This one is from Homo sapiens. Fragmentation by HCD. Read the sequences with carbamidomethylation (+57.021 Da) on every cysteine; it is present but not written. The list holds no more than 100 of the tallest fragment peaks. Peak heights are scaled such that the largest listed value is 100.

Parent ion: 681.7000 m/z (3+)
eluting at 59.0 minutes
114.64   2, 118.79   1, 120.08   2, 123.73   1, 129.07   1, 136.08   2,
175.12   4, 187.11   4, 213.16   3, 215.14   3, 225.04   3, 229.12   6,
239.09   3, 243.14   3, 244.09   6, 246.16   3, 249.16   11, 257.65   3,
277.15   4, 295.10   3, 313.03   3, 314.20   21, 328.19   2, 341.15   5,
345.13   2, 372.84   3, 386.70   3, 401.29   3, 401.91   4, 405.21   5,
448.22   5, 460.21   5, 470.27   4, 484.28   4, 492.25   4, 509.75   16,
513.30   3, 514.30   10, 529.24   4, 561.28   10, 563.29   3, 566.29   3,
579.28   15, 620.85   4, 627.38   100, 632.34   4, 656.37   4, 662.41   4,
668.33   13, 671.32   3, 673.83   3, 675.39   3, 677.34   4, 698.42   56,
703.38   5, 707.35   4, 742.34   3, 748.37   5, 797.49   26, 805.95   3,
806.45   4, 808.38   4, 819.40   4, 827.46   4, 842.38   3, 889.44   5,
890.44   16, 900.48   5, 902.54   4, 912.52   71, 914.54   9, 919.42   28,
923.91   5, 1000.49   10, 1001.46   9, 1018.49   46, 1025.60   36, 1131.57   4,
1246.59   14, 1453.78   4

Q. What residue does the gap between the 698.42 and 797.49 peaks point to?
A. The gap equals 99.07 and corresponds to valine (V), which has a residue mass of 99.07.

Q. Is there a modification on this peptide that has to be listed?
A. No, nothing to report.

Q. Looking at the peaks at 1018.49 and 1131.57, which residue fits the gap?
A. Gap: 113.08 | Match: leucine or isoleucine (L/I) | Residue mass: 113.08

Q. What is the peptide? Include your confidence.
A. {"LYQSSPDQVIDVAPELLR": 0.99}

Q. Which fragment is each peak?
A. [(627.38, "y5"), (912.52, "y8"), (698.42, "y6"), (1018.49, "b9"), (1025.60, "y9"), (919.42, "b8"), (797.49, "y7"), (314.20, "y5(2+)"), (579.28, "b5"), (1246.59, "b11"), (668.33, "int(PDQVID)"), (249.16, "a2"), (1000.49, "b9-H2O"), (1001.46, "b9-NH3"), (229.12, "int(ID)"), (244.09, "int(DQ)"), (405.21, "b3"), (341.15, "int(PDQ)"), (492.25, "b4"), (277.15, "b2"), (1131.57, "b10"), (175.12, "y1"), (675.39, "y12-H2O(2+)"), (401.29, "y3"), (215.14, "int(EL-CO)"), (513.30, "y9(2+)"), (243.14, "int(EL)"), (213.16, "int(VI)"), (328.19, "int(VID)"), (136.08, "immonium Y")]

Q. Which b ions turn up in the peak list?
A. b2, b3, b4, b5, b8, b9, b10 and b11.